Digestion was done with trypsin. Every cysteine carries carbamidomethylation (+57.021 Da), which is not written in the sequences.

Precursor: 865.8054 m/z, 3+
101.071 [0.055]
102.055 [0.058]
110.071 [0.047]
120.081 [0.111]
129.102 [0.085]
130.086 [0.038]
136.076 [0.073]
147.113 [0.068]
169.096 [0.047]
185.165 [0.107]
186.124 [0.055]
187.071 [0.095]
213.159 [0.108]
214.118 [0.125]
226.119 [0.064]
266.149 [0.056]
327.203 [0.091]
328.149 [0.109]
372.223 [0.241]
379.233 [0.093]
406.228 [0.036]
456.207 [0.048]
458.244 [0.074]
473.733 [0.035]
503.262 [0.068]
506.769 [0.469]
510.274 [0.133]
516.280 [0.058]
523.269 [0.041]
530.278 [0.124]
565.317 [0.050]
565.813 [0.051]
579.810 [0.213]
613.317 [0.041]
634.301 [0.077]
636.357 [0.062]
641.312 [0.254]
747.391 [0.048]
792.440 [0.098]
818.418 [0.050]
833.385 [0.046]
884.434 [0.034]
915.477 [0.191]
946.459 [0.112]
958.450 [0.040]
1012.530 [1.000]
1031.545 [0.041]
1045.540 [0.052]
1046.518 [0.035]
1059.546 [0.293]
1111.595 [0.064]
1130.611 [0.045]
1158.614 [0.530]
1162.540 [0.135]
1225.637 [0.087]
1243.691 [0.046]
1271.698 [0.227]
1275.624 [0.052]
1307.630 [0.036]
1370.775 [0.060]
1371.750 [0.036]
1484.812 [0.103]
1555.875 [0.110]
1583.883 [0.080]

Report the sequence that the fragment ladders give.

The precursor ion (m/z 865.8054, charge 3+) has a neutral mass of 2594.394 Da.

From the C-terminus, the y series, with water plus one proton (19.018) as its origin:
y1 147.113: +128.095 = K
y3 372.223: +225.110 = tentatively P + Q, order unknown
y4 503.262: +131.039 = M
y5 634.301: +131.039 = M
y6 747.391: +113.090 = L/I
y7 818.418: +71.027 = A
y8 915.477: +97.059 = P
y9 1012.530: +97.053 = P
y10 1111.595: +99.065 = V
y11 1225.637: +114.042 = N
From the last y ion to the intact peptide (MH+): 1369.76 = a stretch of undetermined residues

b ladder (N-terminus first), start = proton (1.007):
b 187.071: +186.064 = tentatively W, or A + D, or E + G, order unknown
b 833.385: +646.314 = a stretch of undetermined residues
b 946.459: +113.074 = L/I
b 1059.546: +113.087 = L/I
b 1158.614: +99.068 = V
b 1271.698: +113.084 = L/I
b 1370.775: +99.077 = V
b 1484.812: +114.037 = N
b 1583.883: +99.071 = V

Sequence with mass gaps: [gap 186.064][gap 646.314]LLVLVNVPPALMM[gap 225.110]K. L = Leu or Ile.

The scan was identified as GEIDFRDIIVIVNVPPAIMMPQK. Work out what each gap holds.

GE weighs 186.064, for the gap of 186.064.
IDFRD weighs 646.307, for the gap of 646.314.
PQ weighs 225.111, for the gap of 225.110.
Its calculated mass is 2594.396 Da, and the precursor gives 2594.394.

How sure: near certain
Matched peaks: 101.071 [immonium Q], 102.055 [immonium E], 120.081 [immonium F], 129.102 [y1-H2O], 130.086 [y1-NH3], 147.113 [y1], 169.096 [internal PA], 185.165 [internal IV-CO], 186.124 [internal VN-CO], 187.071 [b2], 213.159 [internal IV], 214.118 [internal VN], 226.119 [internal PQ], 266.149 [internal PPA], 327.203 [internal IVN], 372.223 [y3], 379.233 [internal PPAI], 458.244 [y8^2], 473.733 [b8^2], 503.262 [y4], 506.769 [y9^2], 510.274 [internal PPAIM], 530.278 [b9^2], 579.810 [b10^2], 613.317 [y11^2], 634.301 [y5], 636.357 [b11^2], 641.312 [internal PPAIMM], 747.391 [y6], 792.440 [b14^2], 818.418 [y7], 833.385 [b7], 915.477 [y8], 946.459 [b8], 1012.530 [y9], 1031.545 [a9], 1059.546 [b9], 1111.595 [y10], 1130.611 [a10], 1158.614 [b10], 1225.637 [y11], 1271.698 [b11], 1370.775 [b12], 1484.812 [b13], 1555.875 [a14], 1583.883 [b14]